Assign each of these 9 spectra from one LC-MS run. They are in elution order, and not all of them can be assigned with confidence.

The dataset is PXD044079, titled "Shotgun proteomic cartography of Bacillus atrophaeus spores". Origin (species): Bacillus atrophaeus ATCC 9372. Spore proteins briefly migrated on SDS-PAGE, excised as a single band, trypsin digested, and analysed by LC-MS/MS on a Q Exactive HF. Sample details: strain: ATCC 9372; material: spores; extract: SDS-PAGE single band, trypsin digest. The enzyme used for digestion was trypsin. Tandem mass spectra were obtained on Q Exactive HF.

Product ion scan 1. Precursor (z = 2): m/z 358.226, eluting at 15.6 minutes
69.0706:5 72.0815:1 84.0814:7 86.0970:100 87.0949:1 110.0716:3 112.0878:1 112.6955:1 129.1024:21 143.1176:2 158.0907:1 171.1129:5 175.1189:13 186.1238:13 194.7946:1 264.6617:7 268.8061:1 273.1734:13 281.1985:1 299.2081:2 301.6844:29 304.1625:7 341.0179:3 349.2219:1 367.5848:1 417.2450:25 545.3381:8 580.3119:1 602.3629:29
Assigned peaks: 86.10 [immonium L/I] | 417.25 [y4] | 129.10 [y1-18] | 273.17 [y5^2] | 545.34 [y5] | 264.66 [y5-17^2] | 84.08 [immonium K-17] | 171.11 [b2] | 143.12 [a2] | 299.21 [b3] | 349.22 [prec-18^2] | 281.20 [b3-18]
Proposed sequence: GIKQAAK, probability 60%

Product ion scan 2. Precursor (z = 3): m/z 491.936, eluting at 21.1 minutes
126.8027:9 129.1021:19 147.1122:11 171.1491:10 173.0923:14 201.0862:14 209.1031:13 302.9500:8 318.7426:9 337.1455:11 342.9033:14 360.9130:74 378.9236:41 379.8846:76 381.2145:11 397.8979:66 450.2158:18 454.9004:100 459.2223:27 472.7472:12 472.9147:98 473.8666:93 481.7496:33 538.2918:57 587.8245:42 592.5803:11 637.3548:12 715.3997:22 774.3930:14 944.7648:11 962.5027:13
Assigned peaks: 538.29 [y9^2] | 587.82 [y10^2] | 481.75 [y8^2] | 129.10 [y1-18] | 173.09 [a2] | 201.09 [b2] | 962.50 [y8] | 637.35 [y11^2] | 472.75 [y8-18^2] | 147.11 [y1] | 381.21 [b4-18]
Proposed sequence: EAVVLSGKEREEK, probability 90%
Molecular formula: C62H108N18O23; Intensity explained: 25%; Organism: Bacillus atrophaeus; Order not fixed by the main ion series: E1-A2, S6-E12

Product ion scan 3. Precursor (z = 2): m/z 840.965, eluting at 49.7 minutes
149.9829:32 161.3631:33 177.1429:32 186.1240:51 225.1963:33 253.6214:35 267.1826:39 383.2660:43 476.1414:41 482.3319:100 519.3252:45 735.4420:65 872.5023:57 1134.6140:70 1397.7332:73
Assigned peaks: 1397.73 [b12] | 1134.61 [y9] | 735.44 [y6] | 872.50 [y7] | 186.12 [b2] | 267.18 [b3-18]
Proposed sequence: GKVYVFDHPLIQHK, probability 90%
Molecular formula: C80H121N21O19; Intensity explained: 47%; Organism: Bacillus atrophaeus; Order not fixed by the main ion series: G1-K2, V3-V5, F6-D7, P9-Q12, H13-K14

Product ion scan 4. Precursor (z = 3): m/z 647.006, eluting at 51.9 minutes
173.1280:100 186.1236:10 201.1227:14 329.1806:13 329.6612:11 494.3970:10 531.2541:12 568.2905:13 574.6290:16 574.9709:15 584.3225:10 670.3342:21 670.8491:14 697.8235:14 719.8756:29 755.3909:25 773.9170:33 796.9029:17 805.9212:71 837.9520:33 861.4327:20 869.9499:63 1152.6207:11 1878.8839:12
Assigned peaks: 173.13 [a2] | 805.92 [y14^2] | 869.95 [y15^2] | 773.92 [y14-64^2] | 837.95 [y15-64^2] | 719.88 [y12^2] | 755.39 [y13^2] | 670.33 [y11^2] | 861.43 [y15-17^2] | 796.90 [y14-18^2] | 201.12 [b2] | 329.18 [b3] | 584.32 [y9^2]
Proposed sequence: SIQTAVGDRYVVEAM[+15.9949]RK, probability 90%
Molecular formula: C82H139N25O27S; Intensity explained: 77%; Organism: Bacillus atrophaeus; Order not fixed by the main ion series: S1-I2, G7-D8, R9-K17

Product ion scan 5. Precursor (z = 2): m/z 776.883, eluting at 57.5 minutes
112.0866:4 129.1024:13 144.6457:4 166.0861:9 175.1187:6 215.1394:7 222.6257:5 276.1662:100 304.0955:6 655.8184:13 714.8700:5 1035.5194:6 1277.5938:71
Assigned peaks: 276.17 [y2] | 1277.59 [b11] | 655.82 [y11^2] | 215.14 [a2] | 175.12 [y1] | 112.09 [immonium R-17]
Proposed sequence: LETAFSEVREDTR, probability 90%
Molecular formula: C65H105N19O25; Intensity explained: 81%; Organism: Bacillus atrophaeus; Order not fixed by the main ion series: L1-E2, T3-D11

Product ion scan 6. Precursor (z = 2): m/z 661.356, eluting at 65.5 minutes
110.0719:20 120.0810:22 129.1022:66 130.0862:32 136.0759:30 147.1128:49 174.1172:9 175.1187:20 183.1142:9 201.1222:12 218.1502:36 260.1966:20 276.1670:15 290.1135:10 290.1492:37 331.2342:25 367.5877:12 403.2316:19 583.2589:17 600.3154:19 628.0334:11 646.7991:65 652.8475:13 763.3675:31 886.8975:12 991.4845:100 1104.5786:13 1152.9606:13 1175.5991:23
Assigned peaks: 991.48 [b9] | 129.10 [y1-18] | 147.11 [y1] | 218.15 [y2] | 130.09 [y1-17] | 763.37 [b7] | 136.08 [immonium Y] | 331.23 [y3] | 1175.60 [b11] | 600.32 [b6] | 652.85 [prec-17^2] | 1104.58 [b10] | 201.12 [y2-17]
Proposed sequence: SRGAEVYLDLAK, probability 90%
Molecular formula: C58H96N16O19; Intensity explained: 59%; Organism: Bacillus atrophaeus; Order not fixed by the main ion series: S1-V6, L8-D9

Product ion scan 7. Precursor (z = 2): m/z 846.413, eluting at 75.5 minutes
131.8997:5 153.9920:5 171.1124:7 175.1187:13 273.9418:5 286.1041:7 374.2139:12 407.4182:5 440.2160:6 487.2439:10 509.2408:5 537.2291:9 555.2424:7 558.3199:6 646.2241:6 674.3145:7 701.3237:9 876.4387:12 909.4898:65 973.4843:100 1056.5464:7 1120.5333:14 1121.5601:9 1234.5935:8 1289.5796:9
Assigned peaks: 973.48 [y10] | 909.49 [y10-64] | 175.12 [y1] | 876.44 [y9] | 374.21 [y4] | 487.24 [y10^2] | 701.32 [b7-18] | 1234.59 [y12] | 555.24 [b6-17] | 171.11 [b2] | 440.22 [b5-18]
Proposed sequence: LGEGTNFPGNM[+15.9949]ALGAAR, probability 90%
Molecular formula: C71H114N22O24S; Intensity explained: 71%; Organism: Bacillus atrophaeus; Order not fixed by the main ion series: L1-G2, E3-T5, N6-F7, G9-L13, G14-A16

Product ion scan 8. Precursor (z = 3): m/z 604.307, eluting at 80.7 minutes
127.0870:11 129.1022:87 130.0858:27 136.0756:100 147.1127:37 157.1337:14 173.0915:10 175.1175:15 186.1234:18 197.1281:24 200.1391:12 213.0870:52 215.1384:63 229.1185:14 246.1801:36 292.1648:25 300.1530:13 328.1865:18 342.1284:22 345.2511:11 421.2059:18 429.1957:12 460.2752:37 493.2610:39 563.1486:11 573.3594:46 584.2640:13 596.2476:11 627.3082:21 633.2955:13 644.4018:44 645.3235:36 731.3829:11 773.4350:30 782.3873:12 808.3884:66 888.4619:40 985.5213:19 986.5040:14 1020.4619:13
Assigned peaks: 136.08 [immonium Y] | 129.10 [y1-18] | 808.39 [b6-18] | 215.14 [a2] | 213.09 [int. PD] | 573.36 [y5] | 644.40 [y6] | 888.46 [y8] | 493.26 [y9^2] | 460.28 [y4] | 147.11 [y1] | 246.18 [y2] | 645.32 [b5-18] | 773.44 [y7] | 130.09 [y1-17] | 292.16 [int. YK] | 342.13 [int. PDE] | 985.52 [y9] | 328.19 [int. IDV] | 421.21 [int. YKE] | 229.12 [int. ID] | 300.15 [int. AID] | 1020.46 [b8-18] | 584.26 [b9^2] | 429.20 [int. DEAI] | 345.25 [y3]
Proposed sequence: ELYKEYPDEAIDVVK, probability 99%
Molecular formula: C83H127N17O28; Intensity explained: 82%; Organism: Bacillus atrophaeus; Order not fixed by the main ion series: E1-Y6

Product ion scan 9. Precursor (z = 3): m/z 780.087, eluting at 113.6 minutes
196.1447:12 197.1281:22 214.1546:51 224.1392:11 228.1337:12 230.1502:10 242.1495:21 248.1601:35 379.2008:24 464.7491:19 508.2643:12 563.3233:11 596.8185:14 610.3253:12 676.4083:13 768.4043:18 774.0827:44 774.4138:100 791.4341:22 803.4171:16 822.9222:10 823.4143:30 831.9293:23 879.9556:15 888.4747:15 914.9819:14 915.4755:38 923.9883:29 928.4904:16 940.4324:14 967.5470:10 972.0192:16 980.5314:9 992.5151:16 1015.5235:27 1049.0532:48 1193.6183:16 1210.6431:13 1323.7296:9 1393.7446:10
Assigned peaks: 774.41 [b13^2] | 214.15 [a2] | 1049.05 [y18^2] | 774.08 [prec-18^3] | 915.48 [b16-17^2] | 248.16 [y2] | 823.41 [b14-17^2] | 923.99 [b16^2] | 1015.52 [y9] | 379.20 [y3] | 831.93 [b14^2] | 791.43 [y7] | 242.15 [b2] | 464.75 [y8^2] | 972.02 [b17-17^2] | 1193.62 [b10-17] | 992.52 [y17^2] | 928.49 [y8] | 879.96 [b15-17^2] | 888.47 [b15^2] | 596.82 [b10-18^2] | 914.98 [b16-18^2] | 1210.64 [b10] | 676.41 [y6] | 508.26 [y9^2] | 563.32 [y5] | 224.14 [b2-18] | 822.92 [b14-18^2] | 1393.74 [b12-17] | 230.15 [y2-18] | 967.55 [b8] | 1323.73 [b11] | 980.53 [b17^2]
Proposed sequence: QIILDRVENELSHDIAIMTK, probability 99%
Molecular formula: C101H172N28O33S; Intensity explained: 88%; Organism: Bacillus atrophaeus; Order not fixed by the main ion series: Q1-I2, L4-E8, N9-E10, T19-K20